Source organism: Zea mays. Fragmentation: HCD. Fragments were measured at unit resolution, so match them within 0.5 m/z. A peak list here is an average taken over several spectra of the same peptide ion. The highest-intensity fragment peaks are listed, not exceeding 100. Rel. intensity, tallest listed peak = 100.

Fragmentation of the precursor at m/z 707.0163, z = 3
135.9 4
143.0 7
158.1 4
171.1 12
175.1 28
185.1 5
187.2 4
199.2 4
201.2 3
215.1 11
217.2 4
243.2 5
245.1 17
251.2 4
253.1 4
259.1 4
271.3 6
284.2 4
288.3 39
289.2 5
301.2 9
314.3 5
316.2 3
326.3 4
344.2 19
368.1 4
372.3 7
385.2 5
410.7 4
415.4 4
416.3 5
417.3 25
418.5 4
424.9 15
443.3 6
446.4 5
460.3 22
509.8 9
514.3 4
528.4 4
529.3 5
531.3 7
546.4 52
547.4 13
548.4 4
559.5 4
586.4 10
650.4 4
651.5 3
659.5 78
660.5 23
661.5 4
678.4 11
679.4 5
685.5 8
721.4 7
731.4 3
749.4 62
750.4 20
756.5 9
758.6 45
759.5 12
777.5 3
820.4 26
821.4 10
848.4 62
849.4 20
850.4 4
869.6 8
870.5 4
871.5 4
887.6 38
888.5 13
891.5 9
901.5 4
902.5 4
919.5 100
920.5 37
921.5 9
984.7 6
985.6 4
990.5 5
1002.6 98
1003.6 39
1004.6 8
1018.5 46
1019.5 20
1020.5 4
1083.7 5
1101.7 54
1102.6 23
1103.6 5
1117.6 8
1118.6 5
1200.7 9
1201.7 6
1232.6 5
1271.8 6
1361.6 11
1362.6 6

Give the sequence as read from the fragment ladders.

The 3+ precursor ion, m/z 707.0163, has neutral mass 2118.027 Da.

y ions: C-terminus first, starting mass water plus a proton (19.018):
y1 175.1: +156.1 = R
y2 288.3: +113.2 = L/I
y3 417.3: +129.0 = E
y4 546.4: +129.1 = E
y5 659.5: +113.1 = L/I
y6 758.6: +99.1 = V
y7 887.6: +129.0 = E
y8 1002.6: +115.0 = D
y9 1101.7: +99.1 = V
y10 1200.7: +99.0 = V
y11 1271.8: +71.1 = A
Going from the last y ion to the whole peptide (MH+): 847.2 = a stretch that the mass alone does not identify

b ladder as read from the N-terminus, with a proton (1.007) as the base:
b2 301.2: +300.2 = a gap that may be H + Y, or N + W (this step gives no order)
b3 416.3: +115.1 = D
b4 531.3: +115.0 = D
b5 678.4: +147.1 = F
b6 749.4: +71.0 = A
b7 848.4: +99.0 = V
b8 919.5: +71.1 = A
b9 1018.5: +99.0 = V
b10 1117.6: +99.1 = V
b11 1232.6: +115.0 = D
b12 1361.6: +129.0 = E

Reading, N- to C-terminus: [300.2]DDFAVAVVDEVLEELR (unresolved stretches are given as masses). L stands for leucine or isoleucine, which have the same mass.

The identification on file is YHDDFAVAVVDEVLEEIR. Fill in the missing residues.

YH accounts for the 300.2 gap (calc. 300.122).
The peptide's calculated mass is 2118.027 Da.

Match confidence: very high
Labelled peaks: y1 175.1, y2 288.3, y3 417.3, y4 546.4, y5 659.5, y6 758.6, y7 887.6, y8 1002.6, y9 1101.7, y10 1200.7, y11 1271.8, b2 301.2, b3 416.3, b4 531.3, b5 678.4, b6 749.4, b7 848.4, b7²⁺ 424.9, b8 919.5, b8²⁺ 460.3, b9 1018.5, b9²⁺ 509.8, b10 1117.6, b10²⁺ 559.5, b11 1232.6, b12 1361.6, y1-NH3 158.1, y2-NH3 271.3, y4-H2O 528.4, y4-NH3 529.3, y7-H2O 869.6, y8-H2O 984.7, y9-H2O 1083.7, a5 650.4, a7 820.4, a8 891.5, y3 iso1 418.5, y4 iso1 547.4, y5 iso1 660.5, b5 iso1 679.4, b6 iso1 750.4, y6 iso1 759.5, b7 iso1 849.4, y7 iso1 888.5, b8 iso1 920.5, y8 iso1 1003.6, b9 iso1 1019.5, y9 iso1 1102.6, b10 iso1 1118.6, y10 iso1 1201.7, b12 iso1 1362.6